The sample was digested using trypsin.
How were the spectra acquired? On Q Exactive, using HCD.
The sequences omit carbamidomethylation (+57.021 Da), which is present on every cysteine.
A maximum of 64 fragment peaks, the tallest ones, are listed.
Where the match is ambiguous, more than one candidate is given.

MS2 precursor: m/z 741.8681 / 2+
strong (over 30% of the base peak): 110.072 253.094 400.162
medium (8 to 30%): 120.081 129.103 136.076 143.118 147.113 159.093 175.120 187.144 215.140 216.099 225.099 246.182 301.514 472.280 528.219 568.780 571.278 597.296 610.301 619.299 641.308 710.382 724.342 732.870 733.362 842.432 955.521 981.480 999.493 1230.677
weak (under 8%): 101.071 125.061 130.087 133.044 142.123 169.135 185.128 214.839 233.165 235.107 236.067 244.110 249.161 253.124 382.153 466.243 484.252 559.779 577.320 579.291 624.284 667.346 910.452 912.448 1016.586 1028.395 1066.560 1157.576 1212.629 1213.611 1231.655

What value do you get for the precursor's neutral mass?
1481.722 Da. Working: subtract the proton mass 1.00728 from the m/z, then multiply by 2.

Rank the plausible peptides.
DHFQLGTLSHTLN 99%

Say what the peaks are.
- Q immonium, 101.07
- H immonium, 110.07
- F immonium, 120.08
- int(TL-CO), 187.14
- int(TL), 215.14
- a2, 225.10
- b2, 253.09
- b3-H2O, 382.15
- b3, 400.16
- y4-H2O, 466.24
- y4, 484.25
- b4, 528.22
- b10-H2O++, 559.78
- b10++, 568.78
- y5, 571.28
- b11-H2O++, 610.30
- b11++, 619.30
- b5-NH3, 624.28
- b5, 641.31
- y6-NH3, 667.35
- precursor-H2O++, 732.87
- precursor-NH3++, 733.36
- y8, 842.43
- b8, 912.45
- y9, 955.52
- b9-H2O, 981.48
- b9, 999.49
- y10-NH3, 1066.56
- y11-H2O, 1212.63
- y11-NH3, 1213.61

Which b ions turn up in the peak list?
b2, b3, b4, b5, b8, b9, b10 and b11.

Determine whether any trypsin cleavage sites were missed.
Zero.